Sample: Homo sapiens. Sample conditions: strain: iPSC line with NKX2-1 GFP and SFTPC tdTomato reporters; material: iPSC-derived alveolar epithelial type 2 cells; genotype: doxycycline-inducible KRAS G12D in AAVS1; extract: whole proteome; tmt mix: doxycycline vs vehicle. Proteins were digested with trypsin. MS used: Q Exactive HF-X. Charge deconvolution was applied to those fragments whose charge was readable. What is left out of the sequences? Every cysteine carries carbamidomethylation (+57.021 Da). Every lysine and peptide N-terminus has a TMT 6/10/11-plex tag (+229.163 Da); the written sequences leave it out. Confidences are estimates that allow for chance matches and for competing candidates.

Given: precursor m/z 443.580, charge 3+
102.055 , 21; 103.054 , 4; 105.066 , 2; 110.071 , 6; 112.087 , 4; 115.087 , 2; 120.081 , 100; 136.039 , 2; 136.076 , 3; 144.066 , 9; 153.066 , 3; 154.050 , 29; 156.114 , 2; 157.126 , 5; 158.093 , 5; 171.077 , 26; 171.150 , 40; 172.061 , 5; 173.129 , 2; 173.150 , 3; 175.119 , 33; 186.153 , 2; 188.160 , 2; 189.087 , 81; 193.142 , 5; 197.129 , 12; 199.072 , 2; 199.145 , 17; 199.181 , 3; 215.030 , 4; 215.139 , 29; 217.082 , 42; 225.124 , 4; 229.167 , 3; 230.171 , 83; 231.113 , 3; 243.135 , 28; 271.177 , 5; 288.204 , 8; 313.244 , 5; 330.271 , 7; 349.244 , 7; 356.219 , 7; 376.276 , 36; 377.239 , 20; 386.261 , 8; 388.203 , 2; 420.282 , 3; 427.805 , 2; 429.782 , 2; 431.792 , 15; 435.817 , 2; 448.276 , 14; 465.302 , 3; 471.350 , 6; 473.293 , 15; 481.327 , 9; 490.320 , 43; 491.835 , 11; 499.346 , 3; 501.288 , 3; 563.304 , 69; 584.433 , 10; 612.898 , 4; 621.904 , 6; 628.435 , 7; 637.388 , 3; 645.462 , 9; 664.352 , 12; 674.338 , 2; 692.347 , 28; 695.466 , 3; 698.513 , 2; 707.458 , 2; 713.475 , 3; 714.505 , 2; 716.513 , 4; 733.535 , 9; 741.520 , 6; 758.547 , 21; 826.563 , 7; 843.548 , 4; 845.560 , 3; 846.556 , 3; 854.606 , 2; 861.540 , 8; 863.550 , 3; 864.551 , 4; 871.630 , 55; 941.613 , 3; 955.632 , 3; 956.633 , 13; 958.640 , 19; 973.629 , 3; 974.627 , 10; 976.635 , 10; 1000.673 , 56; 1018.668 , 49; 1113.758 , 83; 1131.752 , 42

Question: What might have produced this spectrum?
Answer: FADEFNK
Estimated confidence: 0.99
Close rivals: none close

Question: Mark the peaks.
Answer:
- 376.276: y1
- 490.320: y2
- 637.388: y3
- 377.239: b1
- 448.276: b2
- 563.304: b3
- 692.347: b4
- 473.293: y2-NH3
- 674.338: b4-H2O
- 349.244: a1
- 420.282: a2
- 664.352: a4
- 102.055: E immonium
- 120.081: F immonium
- 230.171: tag ion